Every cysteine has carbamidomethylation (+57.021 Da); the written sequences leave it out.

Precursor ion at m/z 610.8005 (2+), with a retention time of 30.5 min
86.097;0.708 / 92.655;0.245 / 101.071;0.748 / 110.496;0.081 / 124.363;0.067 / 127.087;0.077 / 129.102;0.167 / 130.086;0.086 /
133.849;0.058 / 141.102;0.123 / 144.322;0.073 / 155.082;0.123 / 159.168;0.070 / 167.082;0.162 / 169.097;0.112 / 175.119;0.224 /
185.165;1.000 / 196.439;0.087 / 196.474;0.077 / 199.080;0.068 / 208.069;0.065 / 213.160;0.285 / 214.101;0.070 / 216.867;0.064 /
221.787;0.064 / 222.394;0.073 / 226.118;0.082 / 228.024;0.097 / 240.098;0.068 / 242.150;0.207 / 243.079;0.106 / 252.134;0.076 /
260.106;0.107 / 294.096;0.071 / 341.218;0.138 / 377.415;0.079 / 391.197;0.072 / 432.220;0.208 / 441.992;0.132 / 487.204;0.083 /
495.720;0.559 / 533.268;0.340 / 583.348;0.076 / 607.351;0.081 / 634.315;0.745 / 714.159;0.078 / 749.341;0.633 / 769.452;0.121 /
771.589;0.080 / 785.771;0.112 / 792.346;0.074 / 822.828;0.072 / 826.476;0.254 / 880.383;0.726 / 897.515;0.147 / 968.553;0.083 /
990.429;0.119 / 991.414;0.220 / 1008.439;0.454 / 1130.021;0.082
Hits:
1. VLQMDTTQER (very strong, 99%)
Mods: none
Elemental formula: C49H85N15O19S
Cleavages seen: 7 of 9
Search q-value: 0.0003
Source protein: Crystallin beta-gamma domain containing 1a (crybg1a, A0A671W128)
Taxon: Sparus aurata
Measured neutral mass: 1219.586 Da
Order not shown by the fragments: V1-L2, Q8-E9
Peak assignments: y1 175.12; y3 432.22; y4 533.27; y5 634.32; y6 749.34; y7 880.38; y8 1008.44; b2 213.16; b3 341.22; y8-18 990.43; y8-17 991.41; y8-18^2+ 495.72; a2 185.17; internal-LQ 242.15; internal-QM 260.11; Imm-L/I 86.10; Imm-Q 101.07

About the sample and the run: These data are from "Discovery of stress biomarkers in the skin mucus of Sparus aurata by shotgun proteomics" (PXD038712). The biological material was derived from Sparus aurata. Recorded for this sample: material: skin mucus; treatment: hypoxia. Cleaved with trypsin. Spectrometer: Q Exactive.